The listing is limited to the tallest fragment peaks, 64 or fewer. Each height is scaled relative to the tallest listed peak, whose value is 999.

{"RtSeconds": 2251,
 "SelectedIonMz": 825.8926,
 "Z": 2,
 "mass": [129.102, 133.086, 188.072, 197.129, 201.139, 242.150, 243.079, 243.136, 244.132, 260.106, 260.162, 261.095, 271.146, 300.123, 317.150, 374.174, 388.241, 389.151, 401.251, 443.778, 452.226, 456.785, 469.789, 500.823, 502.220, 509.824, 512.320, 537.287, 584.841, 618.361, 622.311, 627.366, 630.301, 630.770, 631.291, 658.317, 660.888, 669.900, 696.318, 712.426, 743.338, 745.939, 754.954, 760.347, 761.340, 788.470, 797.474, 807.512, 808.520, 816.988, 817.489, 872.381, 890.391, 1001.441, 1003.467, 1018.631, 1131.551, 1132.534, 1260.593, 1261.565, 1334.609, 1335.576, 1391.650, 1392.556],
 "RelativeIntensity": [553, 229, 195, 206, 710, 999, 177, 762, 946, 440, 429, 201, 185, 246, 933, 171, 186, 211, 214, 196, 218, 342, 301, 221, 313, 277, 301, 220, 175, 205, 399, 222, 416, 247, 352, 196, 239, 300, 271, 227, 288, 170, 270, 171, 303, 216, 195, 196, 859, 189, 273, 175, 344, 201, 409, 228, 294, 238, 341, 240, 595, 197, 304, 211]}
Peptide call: KDEEKMEIQEMQL - 85% or KDEEKMELQEMQL - 15%
Modifications: none
Chemical formula: C68H115N17O26S2
Monoisotopic mass: 1649.7641 Da
Mass error: +4.0 ppm
Stretches of unproven order: K1-D2
Marked peaks for the leading candidate: 242.150 [y(2)-H2O], 244.132 [b(2)], 243.136 [y(2)-NH3], 260.162 [y(2)], 630.301 [b(5)], 1003.467 [b(8)], 631.291 [y(10)-NH3 2+], 890.391 [b(7)], 1260.593 [b(10)], 502.220 [b(4)], 1391.650 [b(11)], 761.340 [b(6)], 1131.551 [b(9)], 743.338 [b(6)-H2O], 696.318 [b(11) 2+], 1261.565 [y(10)-NH3], 1132.534 [y(9)-NH3], 389.151 [internal-QEM], 872.381 [b(7)-H2O], 760.347 [b(12) 2+], 374.174 [y(3)-NH3]

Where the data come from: Taxonomy: Homo sapiens. No protease was added before measurement. MS used: Q Exactive HF.